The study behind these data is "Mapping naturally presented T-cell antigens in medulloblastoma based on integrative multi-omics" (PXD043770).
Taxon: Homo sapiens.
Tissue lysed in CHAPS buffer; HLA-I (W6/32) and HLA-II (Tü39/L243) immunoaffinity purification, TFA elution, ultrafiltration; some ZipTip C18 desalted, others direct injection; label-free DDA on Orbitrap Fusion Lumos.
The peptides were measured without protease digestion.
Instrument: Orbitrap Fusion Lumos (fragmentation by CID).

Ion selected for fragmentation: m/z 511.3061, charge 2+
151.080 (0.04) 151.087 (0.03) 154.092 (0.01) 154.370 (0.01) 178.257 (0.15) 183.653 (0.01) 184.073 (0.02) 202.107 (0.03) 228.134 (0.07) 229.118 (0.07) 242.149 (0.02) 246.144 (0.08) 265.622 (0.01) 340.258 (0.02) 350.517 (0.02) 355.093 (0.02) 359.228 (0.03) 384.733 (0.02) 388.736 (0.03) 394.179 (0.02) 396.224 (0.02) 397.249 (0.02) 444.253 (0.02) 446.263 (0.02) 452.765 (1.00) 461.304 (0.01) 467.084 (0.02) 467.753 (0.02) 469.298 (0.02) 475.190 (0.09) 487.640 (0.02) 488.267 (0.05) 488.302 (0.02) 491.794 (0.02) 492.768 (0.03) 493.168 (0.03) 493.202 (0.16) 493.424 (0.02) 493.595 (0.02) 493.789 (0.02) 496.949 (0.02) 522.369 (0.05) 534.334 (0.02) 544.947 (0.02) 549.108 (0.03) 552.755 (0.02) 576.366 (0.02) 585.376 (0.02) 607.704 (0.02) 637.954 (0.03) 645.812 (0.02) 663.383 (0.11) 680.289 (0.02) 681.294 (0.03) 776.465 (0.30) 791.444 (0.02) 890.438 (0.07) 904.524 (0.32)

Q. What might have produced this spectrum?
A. ALIHVEIQV (prob. 99%)

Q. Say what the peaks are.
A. 452.765 is b8++, 904.524 is b8+, 776.465 is b7+, 663.383 is b6+, 246.144 is y2+, 228.134 is y2-H2O+, 229.118 is y2-NH3+, 488.267 is y4+, 359.228 is y3+, 388.736 is b7++, 444.253 is b8-NH3++, 242.149 is int. IQ, 534.334 is b5+

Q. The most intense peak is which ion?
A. For m/z 452.765, the assignment is b8++: the first 8 residues (ALIHVEIQ), charge 2+.

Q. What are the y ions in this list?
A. y2, y3 and y4.